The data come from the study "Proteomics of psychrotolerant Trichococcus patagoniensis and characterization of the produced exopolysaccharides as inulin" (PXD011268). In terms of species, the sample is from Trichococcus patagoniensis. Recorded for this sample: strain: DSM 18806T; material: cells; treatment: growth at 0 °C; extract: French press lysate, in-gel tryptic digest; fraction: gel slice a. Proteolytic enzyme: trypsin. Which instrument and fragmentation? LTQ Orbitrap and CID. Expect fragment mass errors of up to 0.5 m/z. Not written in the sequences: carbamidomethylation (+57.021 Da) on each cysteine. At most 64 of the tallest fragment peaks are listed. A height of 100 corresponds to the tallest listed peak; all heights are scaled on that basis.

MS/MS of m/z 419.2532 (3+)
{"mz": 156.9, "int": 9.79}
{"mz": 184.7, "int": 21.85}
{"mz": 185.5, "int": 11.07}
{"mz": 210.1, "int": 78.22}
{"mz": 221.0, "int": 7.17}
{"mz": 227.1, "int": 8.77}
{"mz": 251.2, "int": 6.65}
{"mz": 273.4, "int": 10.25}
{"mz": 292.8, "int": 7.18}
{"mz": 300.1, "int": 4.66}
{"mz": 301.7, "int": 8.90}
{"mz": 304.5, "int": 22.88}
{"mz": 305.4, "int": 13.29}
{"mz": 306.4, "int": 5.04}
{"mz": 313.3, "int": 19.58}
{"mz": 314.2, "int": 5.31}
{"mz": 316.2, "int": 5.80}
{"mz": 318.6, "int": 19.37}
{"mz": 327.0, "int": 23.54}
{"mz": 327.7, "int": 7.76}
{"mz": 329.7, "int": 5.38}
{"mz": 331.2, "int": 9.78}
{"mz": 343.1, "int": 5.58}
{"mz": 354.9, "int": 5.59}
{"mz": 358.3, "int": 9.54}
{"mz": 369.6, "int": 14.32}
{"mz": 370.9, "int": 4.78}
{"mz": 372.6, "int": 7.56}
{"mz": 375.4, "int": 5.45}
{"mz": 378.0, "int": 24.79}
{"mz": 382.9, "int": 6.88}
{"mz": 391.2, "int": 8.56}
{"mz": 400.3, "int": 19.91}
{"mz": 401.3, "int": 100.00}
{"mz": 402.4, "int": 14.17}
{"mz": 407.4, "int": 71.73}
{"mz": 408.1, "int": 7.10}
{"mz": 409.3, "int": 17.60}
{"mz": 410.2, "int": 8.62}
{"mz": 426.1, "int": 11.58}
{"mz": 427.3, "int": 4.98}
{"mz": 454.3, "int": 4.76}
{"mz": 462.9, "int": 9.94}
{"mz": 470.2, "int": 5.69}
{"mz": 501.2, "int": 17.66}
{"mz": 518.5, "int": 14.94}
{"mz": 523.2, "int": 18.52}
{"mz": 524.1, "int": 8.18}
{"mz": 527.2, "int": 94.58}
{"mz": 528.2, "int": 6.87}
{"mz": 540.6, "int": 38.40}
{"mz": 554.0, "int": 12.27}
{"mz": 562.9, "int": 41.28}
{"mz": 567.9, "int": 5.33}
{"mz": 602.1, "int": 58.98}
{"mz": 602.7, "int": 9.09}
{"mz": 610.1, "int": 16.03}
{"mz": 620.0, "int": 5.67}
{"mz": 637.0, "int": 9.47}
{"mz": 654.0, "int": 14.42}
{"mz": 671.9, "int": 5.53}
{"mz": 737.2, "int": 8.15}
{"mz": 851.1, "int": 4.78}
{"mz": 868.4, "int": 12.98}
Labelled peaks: a2 = 156.9, b2 = 184.7, y6 2+ = 301.7, b7-H2O 2+ = 318.6, b7 2+ = 327.7, y3 = 331.2, y7 2+ = 358.3, b10 2+ = 462.9, y5 = 501.2, y11-H2O 2+ = 527.2, y6 = 602.1, b7 = 654.0
Interpretation: LANANGLTVAALK (confidence 0.98)
Mods: none; Calculated mass: 1254.7296 Da; Intensity explained: 26%; Bond coverage: 5 of 12; Organism: Trichococcus patagoniensis